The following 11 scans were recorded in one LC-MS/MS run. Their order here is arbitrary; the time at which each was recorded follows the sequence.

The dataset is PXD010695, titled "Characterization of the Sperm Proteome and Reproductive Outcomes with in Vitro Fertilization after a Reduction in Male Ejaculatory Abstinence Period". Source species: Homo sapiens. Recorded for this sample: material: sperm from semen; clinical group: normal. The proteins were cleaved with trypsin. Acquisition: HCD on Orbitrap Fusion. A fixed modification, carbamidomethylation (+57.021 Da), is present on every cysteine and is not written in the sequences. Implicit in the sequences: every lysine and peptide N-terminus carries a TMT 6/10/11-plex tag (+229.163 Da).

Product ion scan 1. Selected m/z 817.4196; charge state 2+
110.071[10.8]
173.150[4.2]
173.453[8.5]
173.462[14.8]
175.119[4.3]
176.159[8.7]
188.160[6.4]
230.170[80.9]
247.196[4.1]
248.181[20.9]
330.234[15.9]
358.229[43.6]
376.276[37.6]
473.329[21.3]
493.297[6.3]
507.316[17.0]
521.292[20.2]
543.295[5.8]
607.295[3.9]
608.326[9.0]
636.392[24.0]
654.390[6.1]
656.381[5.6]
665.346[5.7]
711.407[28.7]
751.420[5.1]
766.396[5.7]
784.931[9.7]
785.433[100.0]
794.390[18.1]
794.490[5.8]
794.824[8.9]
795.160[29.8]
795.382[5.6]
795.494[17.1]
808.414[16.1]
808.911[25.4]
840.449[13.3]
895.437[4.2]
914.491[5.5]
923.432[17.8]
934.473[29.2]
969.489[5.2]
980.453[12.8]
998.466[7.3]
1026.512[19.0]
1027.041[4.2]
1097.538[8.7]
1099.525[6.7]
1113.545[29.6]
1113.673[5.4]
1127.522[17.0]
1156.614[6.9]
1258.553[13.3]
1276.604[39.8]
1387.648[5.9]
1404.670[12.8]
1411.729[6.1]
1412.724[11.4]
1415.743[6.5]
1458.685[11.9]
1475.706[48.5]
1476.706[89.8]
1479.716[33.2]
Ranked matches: {"QYSGEEGFMK": 0.99}
Ions assigned: y(1)+ at 376.276; y(2)+ at 507.316; y(3)+ at 654.390; y(4)+ at 711.407; y(5)+ at 840.449; y(6)+ at 969.489; y(7)+ at 1026.512; y(8)+ at 1113.545; y(9)+ at 1276.604; b(1)+ at 358.229; b(2)+ at 521.292; b(3)+ at 608.326; b(4)+ at 665.346; b(5)+ at 794.390; b(6)+ at 923.432; b(7)+ at 980.453; b(8)+ at 1127.522; b(9)+ at 1258.553; a(1)+ at 330.234; a(2)+ at 493.297; a(5)+ at 766.396; a(6)+ at 895.437; a(8)+ at 1099.525; prec-H2O++ at 808.414; prec-NH3++ at 808.911; cleaved tag at 230.170
Looks chimeric with: M[Oxidation]TELYDYPK, 2+, precursor 817.43. Ions: y(2)+ at 473.329; b(3)+ at 607.295; y(3)+ at 636.392; y(4)+ at 751.420; b(6)+ at 998.466; y(7)+ at 1156.614
RT: 22.0 min

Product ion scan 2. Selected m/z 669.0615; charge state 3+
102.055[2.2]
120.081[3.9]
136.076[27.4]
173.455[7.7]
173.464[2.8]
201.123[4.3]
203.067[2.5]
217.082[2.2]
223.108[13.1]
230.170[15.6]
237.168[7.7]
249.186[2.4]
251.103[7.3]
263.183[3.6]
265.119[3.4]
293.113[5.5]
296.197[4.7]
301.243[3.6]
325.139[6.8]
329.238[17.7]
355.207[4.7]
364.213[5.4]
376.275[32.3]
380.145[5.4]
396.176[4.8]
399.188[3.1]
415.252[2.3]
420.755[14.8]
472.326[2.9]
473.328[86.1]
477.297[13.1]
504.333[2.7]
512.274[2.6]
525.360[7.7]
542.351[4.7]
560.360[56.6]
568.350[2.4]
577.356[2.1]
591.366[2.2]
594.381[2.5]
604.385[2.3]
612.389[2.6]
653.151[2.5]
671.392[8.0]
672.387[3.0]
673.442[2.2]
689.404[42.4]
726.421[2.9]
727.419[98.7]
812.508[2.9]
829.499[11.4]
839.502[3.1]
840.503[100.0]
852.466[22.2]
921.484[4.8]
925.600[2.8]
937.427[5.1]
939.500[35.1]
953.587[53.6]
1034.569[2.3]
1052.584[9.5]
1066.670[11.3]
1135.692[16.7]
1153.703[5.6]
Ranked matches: {"VPVSDLLLSYESPK": 0.99}
Ions assigned: y(1)+ at 376.275; y(2)+ at 473.328; y(2)++ at 237.168; y(3)+ at 560.360; y(4)+ at 689.404; y(5)+ at 852.466; y(6)+ at 939.500; y(7)+ at 1052.584; b(1)+ at 329.238; b(3)+ at 525.360; b(4)+ at 612.389; b(5)+ at 727.419; b(6)+ at 840.503; b(7)+ at 953.587; b(8)+ at 1066.670; b(9)+ at 1153.703; y(3)-H2O+ at 542.351; y(4)-H2O+ at 671.392; y(6)-H2O+ at 921.484; y(7)-H2O+ at 1034.569; b(4)-H2O+ at 594.381; b(9)-H2O+ at 1135.692; a(1)+ at 301.243; a(6)+ at 812.508; int. LS at 201.123; int. SD at 203.067; int. ES at 217.082; int. SY-CO at 223.108; int. SY at 251.103; int. YE-CO at 265.119; int. YE at 293.113; int. SYE at 380.145; int. PVSD at 399.188; int. PVSDL at 512.274; Imm-E at 102.055; Imm-Y at 136.076; cleaved tag at 230.170
RT: 33.3 min

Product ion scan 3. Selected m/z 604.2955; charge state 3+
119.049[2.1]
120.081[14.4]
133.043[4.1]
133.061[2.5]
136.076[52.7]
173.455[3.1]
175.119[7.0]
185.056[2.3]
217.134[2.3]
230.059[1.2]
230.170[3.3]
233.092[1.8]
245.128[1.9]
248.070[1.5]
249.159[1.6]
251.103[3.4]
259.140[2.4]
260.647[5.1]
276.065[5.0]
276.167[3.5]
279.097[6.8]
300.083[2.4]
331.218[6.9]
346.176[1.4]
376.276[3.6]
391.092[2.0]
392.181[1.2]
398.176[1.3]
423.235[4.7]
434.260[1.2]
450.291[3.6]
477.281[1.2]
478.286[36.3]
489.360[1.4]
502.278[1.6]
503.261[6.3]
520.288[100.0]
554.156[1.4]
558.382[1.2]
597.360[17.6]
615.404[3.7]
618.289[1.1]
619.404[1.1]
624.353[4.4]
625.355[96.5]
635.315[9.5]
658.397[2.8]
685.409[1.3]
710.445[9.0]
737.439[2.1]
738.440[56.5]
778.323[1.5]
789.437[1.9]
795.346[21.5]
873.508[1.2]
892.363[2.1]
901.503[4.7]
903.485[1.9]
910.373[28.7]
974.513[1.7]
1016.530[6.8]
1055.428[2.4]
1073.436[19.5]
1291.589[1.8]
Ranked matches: {"TFFIYDCDPFTR": 0.99}
Ions assigned: y(1)+ at 175.119; y(2)+ at 276.167; y(3)+ at 423.235; y(4)+ at 520.288; y(4)++ at 260.647; y(5)+ at 635.315; y(6)+ at 795.346; y(6)++ at 398.176; y(7)+ at 910.373; y(8)+ at 1073.436; b(1)+ at 331.218; b(2)+ at 478.286; b(3)+ at 625.355; b(4)+ at 738.440; b(5)+ at 901.503; b(6)+ at 1016.530; b(8)+ at 1291.589; y(2)-NH3+ at 259.140; y(4)-H2O+ at 502.278; y(4)-NH3+ at 503.261; y(5)-NH3+ at 618.289; y(6)-NH3+ at 778.323; y(7)-H2O+ at 892.363; y(8)-H2O+ at 1055.428; a(2)+ at 450.291; a(3)+ at 597.360; a(4)+ at 710.445; a(5)+ at 873.508; int. PF-CO at 217.134; int. PF at 245.128; int. DC-CO at 248.070; int. YD-CO at 251.103; int. DC at 276.065; int. YD at 279.097; int. PFT at 346.176; int. DCD at 391.092; int. IYD at 392.181; int. YDCD at 554.156; Imm-F at 120.081; Imm-C(cam) at 133.043; Imm-Y at 136.076; cleaved tag at 230.170
RT: 33.7 min

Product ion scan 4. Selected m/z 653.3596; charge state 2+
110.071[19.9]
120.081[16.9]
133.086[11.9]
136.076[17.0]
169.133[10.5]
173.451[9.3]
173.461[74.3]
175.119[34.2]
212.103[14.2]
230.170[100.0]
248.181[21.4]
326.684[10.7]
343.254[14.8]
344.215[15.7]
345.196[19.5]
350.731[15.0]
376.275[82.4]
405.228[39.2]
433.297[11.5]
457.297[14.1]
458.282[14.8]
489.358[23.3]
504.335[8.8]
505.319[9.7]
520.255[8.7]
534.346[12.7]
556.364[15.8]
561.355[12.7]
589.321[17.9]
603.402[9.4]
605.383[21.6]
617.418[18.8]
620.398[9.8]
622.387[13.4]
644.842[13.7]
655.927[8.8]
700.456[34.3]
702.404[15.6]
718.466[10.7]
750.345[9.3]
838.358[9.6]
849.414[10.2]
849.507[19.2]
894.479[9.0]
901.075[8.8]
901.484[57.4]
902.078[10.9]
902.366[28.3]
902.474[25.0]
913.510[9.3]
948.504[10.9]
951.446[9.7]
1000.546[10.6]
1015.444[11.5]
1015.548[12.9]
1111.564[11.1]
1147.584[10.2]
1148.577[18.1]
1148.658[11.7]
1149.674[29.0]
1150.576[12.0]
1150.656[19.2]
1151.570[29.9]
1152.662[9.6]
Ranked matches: {"NLVTEDVMR": 0.99}
Ions assigned: y(1)+ at 175.119; y(3)+ at 405.228; y(4)+ at 520.255; y(6)+ at 750.345; y(7)+ at 849.414; b(1)+ at 344.215; b(2)+ at 457.297; b(3)+ at 556.364; b(6)+ at 901.484; b(7)+ at 1000.546; prec-NH3++ at 644.842; cleaved tag at 230.170
RT: 38.9 min

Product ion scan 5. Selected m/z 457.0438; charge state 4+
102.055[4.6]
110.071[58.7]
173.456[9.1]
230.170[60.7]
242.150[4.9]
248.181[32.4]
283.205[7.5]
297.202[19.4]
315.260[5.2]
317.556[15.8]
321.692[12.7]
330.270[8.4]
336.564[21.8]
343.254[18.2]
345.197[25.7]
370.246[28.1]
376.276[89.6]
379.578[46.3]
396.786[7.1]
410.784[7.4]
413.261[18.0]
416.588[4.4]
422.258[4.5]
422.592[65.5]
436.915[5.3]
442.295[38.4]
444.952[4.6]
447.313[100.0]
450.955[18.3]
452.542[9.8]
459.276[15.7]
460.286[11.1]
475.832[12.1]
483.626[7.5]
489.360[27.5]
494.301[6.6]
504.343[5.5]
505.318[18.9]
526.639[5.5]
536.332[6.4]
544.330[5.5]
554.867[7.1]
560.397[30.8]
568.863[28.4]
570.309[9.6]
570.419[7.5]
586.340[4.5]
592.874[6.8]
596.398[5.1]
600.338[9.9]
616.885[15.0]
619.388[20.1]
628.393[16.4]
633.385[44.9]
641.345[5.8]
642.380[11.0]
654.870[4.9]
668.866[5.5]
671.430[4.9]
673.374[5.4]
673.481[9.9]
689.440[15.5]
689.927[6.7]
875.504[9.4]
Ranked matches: {"ILHKGEELAK": 0.99}
Ions assigned: y(1)+ at 376.276; y(2)+ at 447.313; y(3)+ at 560.397; y(4)+ at 689.440; y(6)+ at 875.504; y(7)++ at 616.885; b(1)+ at 343.254; b(3)++ at 297.202; b(4)++ at 475.832; b(4)+++ at 317.556; b(5)++ at 504.343; b(5)+++ at 336.564; b(6)++ at 568.863; b(6)+++ at 379.578; b(7)++ at 633.385; b(7)+++ at 422.592; b(8)++ at 689.927; b(8)+++ at 460.286; y(4)-H2O+ at 671.430; a(1)+ at 315.260; prec-H2O++++ at 452.542; int. KGE at 544.330; int. KGEE at 673.374; Imm-E at 102.055; Imm-H at 110.071; cleaved tag at 230.170
RT: 18.8 min

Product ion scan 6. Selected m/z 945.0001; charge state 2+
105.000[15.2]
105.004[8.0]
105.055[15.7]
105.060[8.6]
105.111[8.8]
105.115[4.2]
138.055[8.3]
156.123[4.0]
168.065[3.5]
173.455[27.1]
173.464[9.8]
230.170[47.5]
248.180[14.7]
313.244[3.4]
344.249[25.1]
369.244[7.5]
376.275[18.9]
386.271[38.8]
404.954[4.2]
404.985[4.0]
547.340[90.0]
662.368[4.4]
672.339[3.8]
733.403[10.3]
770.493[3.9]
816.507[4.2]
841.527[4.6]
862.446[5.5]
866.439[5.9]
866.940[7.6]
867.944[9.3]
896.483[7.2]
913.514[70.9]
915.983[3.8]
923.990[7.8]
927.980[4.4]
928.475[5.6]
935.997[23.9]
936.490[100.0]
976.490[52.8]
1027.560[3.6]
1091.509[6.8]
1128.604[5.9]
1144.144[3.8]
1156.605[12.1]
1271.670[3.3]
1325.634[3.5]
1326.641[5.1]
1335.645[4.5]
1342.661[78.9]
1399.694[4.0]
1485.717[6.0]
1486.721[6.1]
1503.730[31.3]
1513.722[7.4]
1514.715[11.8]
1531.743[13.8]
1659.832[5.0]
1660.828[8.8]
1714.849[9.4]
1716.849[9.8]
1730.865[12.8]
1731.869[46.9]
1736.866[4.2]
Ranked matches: {"RPAMLDNEADGNK": 0.99}
Ions assigned: y(1)+ at 376.275; y(3)+ at 547.340; y(4)+ at 662.368; y(5)+ at 733.403; y(6)+ at 862.446; y(7)+ at 976.490; y(8)+ at 1091.509; y(10)+ at 1335.645; y(12)+ at 1503.730; b(1)+ at 386.271; b(6)+ at 913.514; b(7)+ at 1027.560; b(8)+ at 1156.605; b(10)+ at 1342.661; b(11)+ at 1399.694; b(12)+ at 1513.722; y(12)-H2O+ at 1485.717; b(6)-NH3+ at 896.483; b(10)-NH3+ at 1325.634; a(8)+ at 1128.604; prec-H2O++ at 935.997; prec-NH3++ at 936.490; cleaved tag at 230.170; b(10)-NH3+ isotope at 1326.641; y(12)-H2O+ isotope at 1486.721; b(12)+ isotope at 1514.715
RT: 16.5 min

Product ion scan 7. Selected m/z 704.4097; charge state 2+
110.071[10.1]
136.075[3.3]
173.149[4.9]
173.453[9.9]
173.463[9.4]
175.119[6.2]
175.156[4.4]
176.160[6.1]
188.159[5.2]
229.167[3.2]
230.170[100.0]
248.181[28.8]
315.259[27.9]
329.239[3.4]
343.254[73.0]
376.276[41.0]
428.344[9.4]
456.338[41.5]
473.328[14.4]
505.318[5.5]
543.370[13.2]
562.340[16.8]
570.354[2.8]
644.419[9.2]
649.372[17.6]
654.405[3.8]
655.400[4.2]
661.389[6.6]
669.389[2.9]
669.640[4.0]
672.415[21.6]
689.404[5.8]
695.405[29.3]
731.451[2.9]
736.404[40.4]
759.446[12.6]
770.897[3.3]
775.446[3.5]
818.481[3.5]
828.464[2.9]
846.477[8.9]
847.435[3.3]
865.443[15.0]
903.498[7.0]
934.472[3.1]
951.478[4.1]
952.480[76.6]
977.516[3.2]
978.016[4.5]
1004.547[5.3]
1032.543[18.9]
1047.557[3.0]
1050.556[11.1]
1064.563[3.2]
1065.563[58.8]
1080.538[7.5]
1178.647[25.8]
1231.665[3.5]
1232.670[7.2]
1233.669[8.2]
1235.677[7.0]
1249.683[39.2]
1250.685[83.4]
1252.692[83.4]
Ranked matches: {"LISESSGEK": 0.99}
Ions assigned: y(1)+ at 376.276; y(2)+ at 505.318; y(3)+ at 562.340; y(4)+ at 649.372; y(5)+ at 736.404; y(6)+ at 865.443; y(7)+ at 952.480; y(8)+ at 1065.563; b(1)+ at 343.254; b(2)+ at 456.338; b(3)+ at 543.370; b(4)+ at 672.415; b(5)+ at 759.446; b(6)+ at 846.477; b(7)+ at 903.498; b(8)+ at 1032.543; y(6)-H2O+ at 847.435; y(7)-H2O+ at 934.472; y(8)-H2O+ at 1047.557; b(4)-H2O+ at 654.405; b(6)-H2O+ at 828.464; a(1)+ at 315.259; a(2)+ at 428.344; a(4)+ at 644.419; a(5)+ at 731.451; a(6)+ at 818.481; a(8)+ at 1004.547; prec-H2O++ at 695.405; cleaved tag at 230.170
RT: 19.0 min

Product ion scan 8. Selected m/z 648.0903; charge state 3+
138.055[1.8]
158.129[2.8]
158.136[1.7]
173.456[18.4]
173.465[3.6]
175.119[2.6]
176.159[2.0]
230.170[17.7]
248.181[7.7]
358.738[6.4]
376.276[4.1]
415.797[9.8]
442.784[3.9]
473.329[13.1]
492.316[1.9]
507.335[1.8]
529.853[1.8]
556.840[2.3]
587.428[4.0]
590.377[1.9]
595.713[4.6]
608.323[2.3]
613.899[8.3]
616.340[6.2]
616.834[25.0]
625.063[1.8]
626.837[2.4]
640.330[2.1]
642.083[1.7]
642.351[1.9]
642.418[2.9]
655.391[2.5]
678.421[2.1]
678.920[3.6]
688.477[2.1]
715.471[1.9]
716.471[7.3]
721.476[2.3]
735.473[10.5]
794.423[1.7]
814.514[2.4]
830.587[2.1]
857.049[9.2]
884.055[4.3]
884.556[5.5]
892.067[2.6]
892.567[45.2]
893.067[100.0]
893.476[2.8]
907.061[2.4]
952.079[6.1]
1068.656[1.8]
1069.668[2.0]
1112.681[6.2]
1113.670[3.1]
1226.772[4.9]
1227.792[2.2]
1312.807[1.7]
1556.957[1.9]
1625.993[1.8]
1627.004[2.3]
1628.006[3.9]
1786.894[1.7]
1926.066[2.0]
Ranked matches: {"KEPAVEKPK": 0.99}
Ions assigned: y(1)+ at 376.276; y(2)+ at 473.329; y(3)+ at 830.587; y(3)++ at 415.797; y(5)++ at 529.853; y(7)++ at 613.899; y(8)++ at 678.421; b(1)+ at 587.428; b(2)+ at 716.471; b(2)++ at 358.738; b(4)+ at 884.556; b(4)++ at 442.784; b(5)++ at 492.316; b(6)+ at 1112.681; b(6)++ at 556.840; b(7)++ at 735.473; a(2)+ at 688.477; prec-H2O+++ at 642.083; prec-NH3+++ at 642.418; cleaved tag at 230.170
RT: 14.4 min

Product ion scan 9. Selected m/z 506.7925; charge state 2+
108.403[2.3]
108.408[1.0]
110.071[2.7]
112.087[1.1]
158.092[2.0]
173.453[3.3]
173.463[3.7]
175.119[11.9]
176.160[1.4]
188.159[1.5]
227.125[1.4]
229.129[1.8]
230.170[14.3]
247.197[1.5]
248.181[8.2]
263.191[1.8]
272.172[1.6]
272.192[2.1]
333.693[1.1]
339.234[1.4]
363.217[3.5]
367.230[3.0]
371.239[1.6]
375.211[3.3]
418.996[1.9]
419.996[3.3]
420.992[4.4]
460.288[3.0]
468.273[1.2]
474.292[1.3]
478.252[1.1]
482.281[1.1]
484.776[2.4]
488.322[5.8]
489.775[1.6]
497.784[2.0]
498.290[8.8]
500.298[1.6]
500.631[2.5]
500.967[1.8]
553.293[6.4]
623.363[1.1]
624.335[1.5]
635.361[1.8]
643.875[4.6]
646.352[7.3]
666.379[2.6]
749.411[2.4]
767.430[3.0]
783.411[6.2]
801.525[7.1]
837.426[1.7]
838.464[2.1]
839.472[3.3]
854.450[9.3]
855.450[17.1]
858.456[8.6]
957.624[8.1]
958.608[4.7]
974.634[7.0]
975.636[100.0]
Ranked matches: {"HGELTAR": 0.95}
Ions assigned: y(1)+ at 175.119; y(4)+ at 460.288; y(6)+ at 646.352; b(1)+ at 367.230; b(3)+ at 553.293; b(4)+ at 666.379; b(4)++ at 333.693; b(5)+ at 767.430; b(6)+ at 838.464; y(1)-NH3+ at 158.092; y(2)-NH3+ at 229.129; b(5)-H2O+ at 749.411; b(5)-H2O++ at 375.211; a(1)+ at 339.234; prec-H2O++ at 497.784; Imm-H at 110.071; Imm-R-NH3 at 112.087; cleaved tag at 230.170
RT: 8.2 min

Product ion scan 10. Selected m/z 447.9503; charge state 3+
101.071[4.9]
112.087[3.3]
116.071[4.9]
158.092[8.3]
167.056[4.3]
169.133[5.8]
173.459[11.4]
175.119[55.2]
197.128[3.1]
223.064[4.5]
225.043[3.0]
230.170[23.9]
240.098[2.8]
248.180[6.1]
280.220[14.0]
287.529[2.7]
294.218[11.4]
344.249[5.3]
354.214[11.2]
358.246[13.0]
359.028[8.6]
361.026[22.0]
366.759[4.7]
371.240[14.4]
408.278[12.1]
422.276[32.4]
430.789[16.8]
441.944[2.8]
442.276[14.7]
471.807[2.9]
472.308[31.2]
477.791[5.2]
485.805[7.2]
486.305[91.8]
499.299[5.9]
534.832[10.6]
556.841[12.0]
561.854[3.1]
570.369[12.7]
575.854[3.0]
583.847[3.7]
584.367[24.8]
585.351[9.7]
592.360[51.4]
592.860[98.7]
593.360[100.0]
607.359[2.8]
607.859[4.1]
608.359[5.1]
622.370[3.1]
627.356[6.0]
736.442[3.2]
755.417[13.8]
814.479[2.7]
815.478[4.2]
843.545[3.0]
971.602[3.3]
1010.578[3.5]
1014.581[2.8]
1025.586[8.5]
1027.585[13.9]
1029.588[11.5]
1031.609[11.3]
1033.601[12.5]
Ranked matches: {"KQQQPVR": 0.99}
Ions assigned: y(1)+ at 175.119; y(3)+ at 371.240; y(4)+ at 499.299; y(5)+ at 627.356; y(6)+ at 755.417; b(1)++ at 294.218; b(2)++ at 358.246; b(3)+ at 843.545; b(3)++ at 422.276; b(4)+ at 971.602; b(4)++ at 486.305; b(5)++ at 534.832; b(6)++ at 584.367; y(1)-NH3+ at 158.092; y(3)-NH3+ at 354.214; b(4)-NH3++ at 477.791; b(6)-NH3++ at 575.854; prec-H2O+++ at 441.944; prec-NH3+++ at 442.276; Imm-Q at 101.071; Imm-R-NH3 at 112.087; cleaved tag at 230.170
RT: 8.5 min

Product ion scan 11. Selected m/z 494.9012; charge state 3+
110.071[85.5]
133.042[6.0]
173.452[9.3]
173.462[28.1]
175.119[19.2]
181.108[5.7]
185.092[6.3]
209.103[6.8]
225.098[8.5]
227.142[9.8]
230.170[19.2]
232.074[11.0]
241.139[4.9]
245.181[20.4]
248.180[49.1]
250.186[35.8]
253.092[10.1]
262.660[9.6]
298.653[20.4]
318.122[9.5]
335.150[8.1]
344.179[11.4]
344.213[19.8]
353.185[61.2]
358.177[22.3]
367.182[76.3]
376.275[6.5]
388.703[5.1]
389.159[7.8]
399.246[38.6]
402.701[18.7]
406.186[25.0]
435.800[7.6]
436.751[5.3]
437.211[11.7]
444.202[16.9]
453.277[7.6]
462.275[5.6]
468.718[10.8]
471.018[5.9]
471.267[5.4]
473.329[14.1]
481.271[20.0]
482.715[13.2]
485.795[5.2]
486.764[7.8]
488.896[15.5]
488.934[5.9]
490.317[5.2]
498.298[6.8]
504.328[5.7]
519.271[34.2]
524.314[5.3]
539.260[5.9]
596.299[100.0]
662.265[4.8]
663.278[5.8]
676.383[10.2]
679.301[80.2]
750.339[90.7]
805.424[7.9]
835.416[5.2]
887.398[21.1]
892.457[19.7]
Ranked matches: {"NHDHACIACR": 0.99}
Ions assigned: y(1)+ at 175.119; y(2)+ at 335.150; y(3)+ at 406.186; y(4)+ at 519.271; y(5)+ at 679.301; y(6)+ at 750.339; y(7)+ at 887.398; y(7)++ at 444.202; b(1)+ at 344.213; b(2)+ at 481.271; b(2)++ at 241.139; b(3)+ at 596.299; b(3)++ at 298.653; b(4)++ at 367.182; b(5)++ at 402.701; b(6)++ at 482.715; b(7)++ at 539.260; y(2)-NH3+ at 318.122; y(3)-NH3+ at 389.159; b(4)-H2O++ at 358.177; a(2)+ at 453.277; prec-H2O+++ at 488.896; int. HA-CO at 181.108; int. HA at 209.103; int. HD-CO at 225.098; int. AC at 232.074; int. HD at 253.092; Imm-H at 110.071; Imm-C(cam) at 133.042; cleaved tag at 230.170
RT: 6.8 min